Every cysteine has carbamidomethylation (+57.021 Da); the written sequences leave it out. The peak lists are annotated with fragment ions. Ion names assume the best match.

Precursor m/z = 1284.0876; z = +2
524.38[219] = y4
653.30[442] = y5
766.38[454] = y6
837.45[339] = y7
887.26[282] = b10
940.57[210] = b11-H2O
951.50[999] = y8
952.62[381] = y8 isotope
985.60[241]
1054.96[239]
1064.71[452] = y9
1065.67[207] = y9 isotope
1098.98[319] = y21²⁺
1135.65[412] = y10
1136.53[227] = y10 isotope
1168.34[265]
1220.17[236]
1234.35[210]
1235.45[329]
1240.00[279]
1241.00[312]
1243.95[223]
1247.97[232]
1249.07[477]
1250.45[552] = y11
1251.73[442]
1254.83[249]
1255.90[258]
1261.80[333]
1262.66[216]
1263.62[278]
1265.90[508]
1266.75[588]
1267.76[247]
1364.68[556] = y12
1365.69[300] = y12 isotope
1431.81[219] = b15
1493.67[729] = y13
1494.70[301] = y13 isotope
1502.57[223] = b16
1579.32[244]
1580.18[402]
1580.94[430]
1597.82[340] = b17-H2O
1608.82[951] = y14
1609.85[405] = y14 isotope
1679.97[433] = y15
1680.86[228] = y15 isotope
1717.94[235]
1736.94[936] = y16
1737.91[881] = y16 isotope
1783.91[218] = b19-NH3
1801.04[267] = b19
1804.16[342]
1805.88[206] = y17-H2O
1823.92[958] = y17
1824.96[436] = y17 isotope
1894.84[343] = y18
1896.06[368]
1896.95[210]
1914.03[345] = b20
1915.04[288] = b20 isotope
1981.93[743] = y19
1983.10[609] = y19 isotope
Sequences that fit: {"GAEITISASGADENDALNALEETM[Oxidation]K selected as M+1": "about even, 60%", "GAEITISASGADENDALN[Deamidated]ALEETM[Oxidation]K": "less likely, 30%"}
Precursor neutral mass: 2566.161 Da (M+1 peak)

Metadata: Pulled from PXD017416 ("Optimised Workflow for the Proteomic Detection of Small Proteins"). The material is from Bacillus subtilis subsp. subtilis str. 168. Sample conditions: strain: 168 trp+; material: cells (intracellular proteins); extract: Lys-C digest; method: LTQ Orbitrap Elite, CID. Peptide fragmentation: CID. MS2 resolution: low (0.5 m/z tolerance).